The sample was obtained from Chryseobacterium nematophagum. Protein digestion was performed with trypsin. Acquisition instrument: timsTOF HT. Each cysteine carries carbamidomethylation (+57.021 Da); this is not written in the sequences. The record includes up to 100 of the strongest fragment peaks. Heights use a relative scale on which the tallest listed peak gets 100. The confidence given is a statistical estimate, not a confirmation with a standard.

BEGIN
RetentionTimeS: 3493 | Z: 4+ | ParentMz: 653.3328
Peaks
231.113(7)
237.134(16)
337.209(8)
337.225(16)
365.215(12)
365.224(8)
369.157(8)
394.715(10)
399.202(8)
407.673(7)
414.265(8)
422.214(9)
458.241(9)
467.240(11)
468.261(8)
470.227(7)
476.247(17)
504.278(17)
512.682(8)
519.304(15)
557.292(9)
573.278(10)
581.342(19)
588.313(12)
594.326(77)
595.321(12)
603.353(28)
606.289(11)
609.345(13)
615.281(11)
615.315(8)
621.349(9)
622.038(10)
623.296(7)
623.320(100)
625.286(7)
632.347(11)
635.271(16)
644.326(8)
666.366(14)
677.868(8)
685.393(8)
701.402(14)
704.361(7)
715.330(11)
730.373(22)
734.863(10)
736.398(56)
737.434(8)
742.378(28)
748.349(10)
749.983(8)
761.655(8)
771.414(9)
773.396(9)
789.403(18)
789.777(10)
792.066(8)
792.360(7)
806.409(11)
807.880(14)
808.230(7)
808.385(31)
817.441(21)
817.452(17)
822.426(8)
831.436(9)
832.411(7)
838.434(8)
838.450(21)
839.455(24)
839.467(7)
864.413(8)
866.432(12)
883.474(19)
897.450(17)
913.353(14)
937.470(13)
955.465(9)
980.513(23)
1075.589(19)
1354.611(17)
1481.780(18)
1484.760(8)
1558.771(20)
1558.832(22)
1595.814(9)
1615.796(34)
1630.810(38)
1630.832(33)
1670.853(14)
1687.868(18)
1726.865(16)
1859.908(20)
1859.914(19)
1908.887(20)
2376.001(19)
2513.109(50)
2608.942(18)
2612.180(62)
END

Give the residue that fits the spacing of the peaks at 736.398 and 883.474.
Spacing 147.076 -> phenylalanine (F), residue mass 147.068.

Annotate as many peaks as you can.
476.247 y4; 623.320 y5 +F; 736.398 y6 +I; 883.474 y7 +F; 742.378 y12++; 1630.810 y13 +F; 897.450 y14++ +Y; 1908.887 y15 +D; 504.278 b4; 603.353 b5 +V; 817.441 b7 +VD; 980.513 b8 +Y; 807.880 b13++; 864.413 b14++ +L; 458.241 y4-H2O; 606.289 y5-NH3; 866.432 y7-NH3; 685.393 b6-NH3; 1354.611 b11-NH3

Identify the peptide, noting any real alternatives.
LFKDVVDYFDEKDLFIFNNTK [99%]

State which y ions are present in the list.
y4, y5, y6, y7, y12, y13, y14 and y15.